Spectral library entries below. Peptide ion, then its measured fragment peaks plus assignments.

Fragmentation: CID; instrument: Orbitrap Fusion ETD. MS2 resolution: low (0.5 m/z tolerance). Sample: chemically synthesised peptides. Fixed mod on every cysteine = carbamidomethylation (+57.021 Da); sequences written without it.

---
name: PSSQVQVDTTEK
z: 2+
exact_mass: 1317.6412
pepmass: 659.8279
mz: [276.2, 377.3, 400.2, 443.2, 471.2, 478.2, 481.3, 482.3, 499.2, 513.2, 514.1, 515.3, 531.3, 532.2, 544.8, 558.7, 559.3, 567.8, 584.3, 593.3, 594.3, 595.4, 596.4, 599.4, 601.4, 606.3, 610.5, 611.5, 615.2, 616.4, 623.3, 624.4, 627.4, 628.5, 629.3, 630.2, 632.5, 633.6, 637.0, 638.0, 641.4, 642.2, 643.2, 645.3, 647.2, 648.0, 650.6, 651.4, 674.3, 692.3, 726.4, 802.4, 803.4, 820.4, 821.3, 841.3, 842.5, 919.5, 920.5, 1047.6, 1134.5, 1135.5, 1172.5, 1221.5]
intensity: [7, 6, 12, 7, 11, 36, 8, 7, 24, 9, 17, 7, 8, 8, 10, 18, 15, 7, 7, 39, 9, 6, 9, 8, 7, 7, 9, 8, 10, 8, 7, 11, 22, 11, 6, 6, 11, 8, 10, 15, 58, 41, 15, 9, 11, 11, 100, 34, 6, 29, 13, 9, 17, 74, 17, 29, 10, 45, 13, 17, 36, 9, 7, 16]
label: ["y2+", "y3+", "b4+", null, "a5+", "y4+", "b5-H2O+", null, "b5+", null, null, null, null, null, null, null, null, "y10++", null, "y5+", "y5+ isotope", null, null, null, null, null, null, null, null, null, null, null, "b6+", "b6+ isotope", null, null, null, null, null, null, null, null, null, null, null, null, "precursor-H2O++", null, "y6-H2O+", "y6+", "b7+", "y7-H2O+", null, "y7+", "y7+ isotope", "b8+", "b8+ isotope", "y8+", "y8+ isotope", "y9+", "y10+", "y10+ isotope", "b11+", "y11+"]
Estimated probability: 99%

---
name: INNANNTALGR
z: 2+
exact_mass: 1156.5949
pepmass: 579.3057
mz: [228.2, 232.1, 342.1, 345.3, 416.2, 465.6, 470.3, 493.1, 494.1, 510.1, 515.2, 517.2, 519.3, 521.5, 522.7, 527.3, 533.5, 534.4, 535.4, 536.5, 541.5, 542.8, 544.1, 546.6, 547.4, 548.3, 550.0, 551.1, 552.3, 553.4, 554.5, 556.4, 557.3, 558.2, 559.5, 561.1, 562.0, 562.8, 564.1, 565.1, 567.3, 568.3, 570.1, 570.8, 571.5, 573.1, 631.4, 651.4, 652.5, 660.8, 679.3, 681.4, 719.5, 723.0, 725.4, 730.4, 745.4, 746.4, 774.4, 816.5, 909.4, 930.5, 931.5, 1055.5]
intensity: [8, 12, 5, 9, 10, 5, 5, 6, 6, 6, 9, 15, 5, 6, 18, 7, 5, 7, 5, 6, 5, 13, 10, 7, 20, 10, 6, 9, 8, 11, 7, 7, 20, 9, 10, 32, 36, 8, 8, 7, 20, 7, 100, 79, 16, 14, 10, 5, 5, 7, 6, 5, 5, 9, 8, 7, 22, 7, 6, 11, 9, 25, 8, 5]
label: ["b2+", "y2+", "b3+", "y3+", "y4+", null, null, null, null, null, null, "y5+", null, null, "y10++", "b5+", null, null, null, null, null, null, null, null, null, null, null, null, null, null, null, null, null, null, null, null, null, null, null, null, null, null, "precursor-H2O++", null, null, null, "y6+", null, null, null, null, null, null, null, "b7-NH3+", null, "y7+", "y7+ isotope", null, "y8+", "b9-NH3+", "y9+", "y9+ isotope", null]
Estimated probability: 99%

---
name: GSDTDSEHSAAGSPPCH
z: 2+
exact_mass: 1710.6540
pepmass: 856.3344
mz: [355.2, 373.2, 413.1, 476.1, 492.2, 510.2, 511.2, 597.3, 618.8, 636.4, 654.3, 655.3, 674.5, 692.2, 707.3, 725.3, 726.1, 726.7, 727.3, 759.9, 760.6, 770.3, 775.5, 778.4, 784.2, 784.9, 796.4, 801.5, 802.3, 807.9, 810.7, 811.6, 816.1, 820.3, 829.4, 830.3, 834.1, 838.4, 839.4, 841.2, 847.4, 883.4, 884.4, 916.3, 969.4, 987.5, 1002.4, 1020.4, 1021.4, 1040.6, 1058.5, 1059.4, 1115.4, 1116.6, 1149.5, 1166.5, 1184.5, 1185.5, 1202.5, 1203.5, 1236.4, 1237.5, 1299.5, 1556.5]
intensity: [7, 19, 12, 6, 5, 100, 19, 16, 5, 5, 27, 7, 5, 6, 5, 21, 5, 12, 10, 12, 9, 6, 5, 14, 8, 5, 18, 10, 5, 17, 8, 9, 9, 9, 16, 11, 5, 39, 11, 8, 82, 19, 6, 12, 10, 20, 5, 25, 7, 6, 36, 8, 15, 6, 5, 9, 28, 20, 87, 30, 12, 6, 5, 11]
label: [null, null, "y3+", "b5+", "y4-H2O+", "y4+", "y4+ isotope", "y5+", "y12++", "y6-H2O+", "y6+", "y6+ isotope", null, "b7+", "y7-H2O+", "y7+", null, null, null, null, null, null, "y15-H2O++", "y8-H2O+", null, null, "y8+", null, null, null, null, null, null, null, "b8+", "b8+ isotope", null, null, null, null, "precursor-H2O++", "y9+", "y9+ isotope", "b9+", "b10-H2O+", "b10+", "y10-H2O+", "y10+", "y10+ isotope", "b11-H2O+", "b11+", "b11+ isotope", "b12+", "b12+ isotope", "y11+", null, "b13-H2O+", "b13-H2O+ isotope", "b13+", "b13+ isotope", "y12+", "y12+ isotope", "b14+", "b16+"]
Estimated probability: 99%